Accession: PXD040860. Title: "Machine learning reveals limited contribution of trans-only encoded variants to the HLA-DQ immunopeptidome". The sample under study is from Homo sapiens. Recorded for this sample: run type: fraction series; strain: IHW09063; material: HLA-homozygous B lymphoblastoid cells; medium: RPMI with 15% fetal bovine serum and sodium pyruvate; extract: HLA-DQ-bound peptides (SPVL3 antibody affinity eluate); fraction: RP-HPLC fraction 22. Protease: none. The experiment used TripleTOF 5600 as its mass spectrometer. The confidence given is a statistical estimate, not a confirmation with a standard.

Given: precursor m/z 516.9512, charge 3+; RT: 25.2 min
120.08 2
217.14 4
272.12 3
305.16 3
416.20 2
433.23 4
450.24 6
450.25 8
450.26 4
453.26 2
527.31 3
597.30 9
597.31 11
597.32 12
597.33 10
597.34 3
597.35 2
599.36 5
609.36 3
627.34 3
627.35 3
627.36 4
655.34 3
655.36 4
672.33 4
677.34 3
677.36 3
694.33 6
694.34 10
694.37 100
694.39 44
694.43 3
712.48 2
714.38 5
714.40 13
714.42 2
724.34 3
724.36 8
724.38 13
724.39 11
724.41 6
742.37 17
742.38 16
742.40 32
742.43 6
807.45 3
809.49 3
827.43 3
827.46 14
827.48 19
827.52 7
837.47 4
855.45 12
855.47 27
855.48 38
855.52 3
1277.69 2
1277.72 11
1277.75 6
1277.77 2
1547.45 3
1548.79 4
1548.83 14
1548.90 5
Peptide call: DGVVRGASIPFQFR (confidence 0.99)
Calculated mass: 1547.8209 Da; Protein: Calcium-binding and coiled-coil domain-containing protein 2 (CALCOCO2, Q13137); Order not fixed by the main ion series: D1-V3, V4-R5, G6-A7, Q12-R14
Peak annotations: {"450.25": "y3", "597.31": "y4", "694.37": "y5", "807.45": "y6", "1277.72": "y11", "272.12": "b3", "527.31": "b5", "655.36": "b7", "742.38": "b8", "855.47": "b9", "305.16": "y2-NH3", "433.23": "y3-NH3", "677.34": "y5-NH3", "724.38": "b8-H2O", "837.47": "b9-H2O", "627.35": "a7", "714.40": "a8", "827.48": "a9", "1548.83": "parent", "120.08": "imm. F"}